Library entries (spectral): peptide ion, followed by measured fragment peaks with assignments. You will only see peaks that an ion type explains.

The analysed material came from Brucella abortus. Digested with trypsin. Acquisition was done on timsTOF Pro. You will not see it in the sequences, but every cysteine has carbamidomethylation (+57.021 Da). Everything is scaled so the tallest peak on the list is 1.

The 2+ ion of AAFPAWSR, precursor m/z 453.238
290.150 / 0.08 "b3"
345.159 / 0.10 "internal-AWS"
431.205 / 0.15 "y3-NH3"
448.232 / 0.40 "y3"
502.243 / 0.08 "y4-NH3"
519.269 / 1.00 "y4"
616.321 / 0.51 "y5"
763.396 / 0.48 "y6"
834.430 / 0.04 "y7"
Reliability: confident

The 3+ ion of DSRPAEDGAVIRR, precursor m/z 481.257
336.218 / 0.11 "y6++"
359.168 / 0.04 "b3"
393.736 / 0.02 "y7++"
413.168 / 0.01 "internal-PAED"
427.278 / 0.05 "y3-NH3"
444.302 / 0.02 "y3"
475.579 / 0.02 "prec-NH3+++"
526.344 / 0.08 "y4-NH3"
527.261 / 0.01 "b5"
634.322 / 0.01 "b12++"
656.298 / 0.04 "b6"
768.440 / 0.03 "y7-H2O"
771.331 / 0.07 "b7"
828.344 / 0.05 "b8"
871.387 / 0.02 "a9"
881.373 / 0.02 "b9-H2O"
899.387 / 0.01 "b9"
1066.574 / 0.02 "y10-NH3"
1083.594 / 0.18 "y10"
1222.663 / 0.02 "y11-NH3"
1326.725 / 0.32 "y12"
1441.756 / 1.00 "prec"
Reliability: confident

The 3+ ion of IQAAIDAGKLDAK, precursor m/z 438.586
242.147 / 0.07 "b2"
271.139 / 0.15 "internal-QAA"
300.156 / 0.26 "internal-AID"
313.188 / 0.08 "b3"
333.177 / 0.11 "y3"
351.715 / 0.08 "y7++"
371.193 / 0.07 "internal-AAID"
372.186 / 0.07 "internal-DAGK"
384.230 / 0.10 "b4"
409.227 / 0.06 "y8++"
428.253 / 0.15 "y4-H2O"
446.256 / 0.11 "y4"
631.378 / 0.50 "y6"
702.412 / 0.73 "y7"
817.438 / 1.00 "y8"
930.522 / 0.08 "y9"
1001.559 / 0.20 "y10"
Reliability: confident

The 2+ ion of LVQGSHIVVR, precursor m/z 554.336
213.163 / 0.04 "b2"
312.202 / 0.05 "y5++"
341.217 / 0.08 "b3"
373.254 / 0.06 "y3"
395.203 / 0.05 "internal-GSHI"
439.253 / 0.57 "y8-H2O++"
439.747 / 0.75 "y8-NH3++"
486.341 / 0.18 "y4"
497.794 / 0.23 "y9++"
545.828 / 0.03 "prec-NH3++"
604.317 / 0.06 "b6-H2O"
605.307 / 0.07 "b6-NH3"
622.328 / 0.03 "b6"
623.397 / 0.35 "y5"
710.437 / 0.12 "y6"
767.450 / 1.00 "y7"
834.489 / 0.08 "b8"
877.509 / 0.20 "y8-H2O"
878.481 / 0.17 "y8-NH3"
895.513 / 0.95 "y8"
994.577 / 0.05 "y9"
Reliability: confident

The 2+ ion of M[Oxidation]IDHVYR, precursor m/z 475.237
287.663 / 0.11 "y4++"
321.157 / 0.15 "y2-NH3"
338.186 / 0.14 "y2"
352.160 / 0.14 "internal-DHV"
437.253 / 0.33 "y3"
443.232 / 0.51 "prec-CH4SO++"
574.308 / 1.00 "y4"
689.337 / 0.83 "y5"
802.425 / 0.11 "y6"
Reliability: fairly confident